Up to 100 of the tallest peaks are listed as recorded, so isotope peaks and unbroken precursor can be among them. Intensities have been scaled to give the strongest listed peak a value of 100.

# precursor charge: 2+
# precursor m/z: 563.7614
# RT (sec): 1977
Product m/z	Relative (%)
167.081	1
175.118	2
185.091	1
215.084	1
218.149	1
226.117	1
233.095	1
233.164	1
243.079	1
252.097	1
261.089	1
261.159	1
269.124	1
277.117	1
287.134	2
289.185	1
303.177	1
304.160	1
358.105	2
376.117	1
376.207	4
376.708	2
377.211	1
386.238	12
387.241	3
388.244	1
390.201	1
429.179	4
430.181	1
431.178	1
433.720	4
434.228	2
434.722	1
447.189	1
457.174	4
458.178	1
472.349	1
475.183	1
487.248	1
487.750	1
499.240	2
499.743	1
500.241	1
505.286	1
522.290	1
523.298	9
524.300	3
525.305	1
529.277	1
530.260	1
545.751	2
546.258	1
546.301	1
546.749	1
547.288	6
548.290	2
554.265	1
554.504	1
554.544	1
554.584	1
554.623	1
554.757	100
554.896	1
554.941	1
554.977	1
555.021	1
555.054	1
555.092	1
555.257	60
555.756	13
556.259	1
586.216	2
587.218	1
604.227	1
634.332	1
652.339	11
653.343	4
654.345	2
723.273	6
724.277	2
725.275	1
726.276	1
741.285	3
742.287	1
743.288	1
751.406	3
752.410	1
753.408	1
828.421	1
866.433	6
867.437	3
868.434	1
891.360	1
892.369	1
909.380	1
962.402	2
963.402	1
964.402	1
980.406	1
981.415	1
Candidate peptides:
* EMDVEHPAAK, firm
Formula: C47H75N13O17S | Mass error: -3.7 ppm | Bond coverage: 9 of 9 | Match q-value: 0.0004
Matched peaks: 554.76 parent-H2O++, 386.24 y4+, 652.34 y6+, 523.30 y5+, 866.43 y8+, 723.27 b6-H2O+, 653.34 y6+ 13C, 376.21 y7++, 433.72 y8++, 457.17 b4-H2O+, 741.29 b6+, 524.30 y5+ 13C, 867.44 y8+ 13C, 387.24 y4+ 13C, 751.41 y7+, 499.24 y9++, 724.28 b6-H2O+ 13C, 358.11 b3-H2O+, 962.40 b9-H2O+, 376.71 y7++ 13C, 586.22 b5-H2O+, 654.35 y6+ 13C2, 725.28 b6-H2O+ 13C2, 742.29 b6+ 13C, 980.41 b9+, 475.18 b4+, 604.23 b5+, 499.74 y9++ 13C, 752.41 y7+ 13C, 233.10 a2+, 458.18 b4-H2O+ 13C, 963.40 b9-H2O+ 13C, 376.12 b3+, 891.36 b8-H2O+, 447.19 a4+, 243.08 b2-H2O+, 377.21 y7++ 13C2, 964.40 b9-H2O+ 13C2, 868.43 y8+ 13C2, 909.38 b8+, 261.09 b2+, 525.31 y5+ 13C2, 218.15 y2+, 981.42 b9+ 13C, 500.24 y9++ 13C2, 388.24 y4+ 13C2, 587.22 b5-H2O+ 13C, 634.33 y6-H2O+, 726.28 b6-H2O+ 13C3, 892.37 b8-H2O+ 13C, 289.19 y3+, 743.29 b6+ 13C2, 753.41 y7+ 13C2

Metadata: Proteins were subjected to digestion with trypsin. The peptide ions were fragmented by CID; the mass spectrometer was LTQ Orbitrap Velos.